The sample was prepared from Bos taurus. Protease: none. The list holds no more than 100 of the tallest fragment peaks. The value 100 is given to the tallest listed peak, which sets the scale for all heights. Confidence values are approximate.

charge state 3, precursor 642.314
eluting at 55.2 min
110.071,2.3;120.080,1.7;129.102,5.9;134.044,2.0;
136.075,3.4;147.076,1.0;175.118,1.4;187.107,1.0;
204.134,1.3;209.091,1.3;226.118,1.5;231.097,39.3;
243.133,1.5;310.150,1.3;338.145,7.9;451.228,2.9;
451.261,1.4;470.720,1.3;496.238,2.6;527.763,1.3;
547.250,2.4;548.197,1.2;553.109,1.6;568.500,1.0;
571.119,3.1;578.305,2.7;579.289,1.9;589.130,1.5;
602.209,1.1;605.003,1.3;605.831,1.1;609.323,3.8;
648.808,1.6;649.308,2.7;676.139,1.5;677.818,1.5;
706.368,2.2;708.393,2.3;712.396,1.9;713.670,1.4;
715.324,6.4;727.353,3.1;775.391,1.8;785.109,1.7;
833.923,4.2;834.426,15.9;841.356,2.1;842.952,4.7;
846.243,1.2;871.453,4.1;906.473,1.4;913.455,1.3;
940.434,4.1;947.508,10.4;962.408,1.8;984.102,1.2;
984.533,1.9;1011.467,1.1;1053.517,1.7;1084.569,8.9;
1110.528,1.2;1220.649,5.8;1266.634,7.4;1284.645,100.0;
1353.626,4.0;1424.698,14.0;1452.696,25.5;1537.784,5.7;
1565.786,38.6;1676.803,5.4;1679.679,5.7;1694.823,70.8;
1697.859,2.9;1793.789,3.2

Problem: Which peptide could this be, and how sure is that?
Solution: KGSQYWRFQDGVLEPD
Match probability: 99%

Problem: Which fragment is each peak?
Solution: imm(F) at 120.080, y1+ at 134.044, imm(Y) at 136.075, y2+ at 231.097, internal LE at 243.133, b5-NH3+ at 547.250, b10++ at 648.808, b8+ at 1053.517, b11+ at 1353.626, a12+ at 1424.698, b12+ at 1452.696, a13+ at 1537.784, b13+ at 1565.786, b14-H2O+ at 1676.803, b14+ at 1694.823
Another precursor seems to contribute: VDGKDEAPQLYVLYEKG/3 at m/z 642.00, with y2+ at 204.134, y4+ at 496.238, y5+ at 609.323, y6+ at 708.393, b7+ at 715.324, y7+ at 871.453, b9+ at 940.434, y8+ at 984.533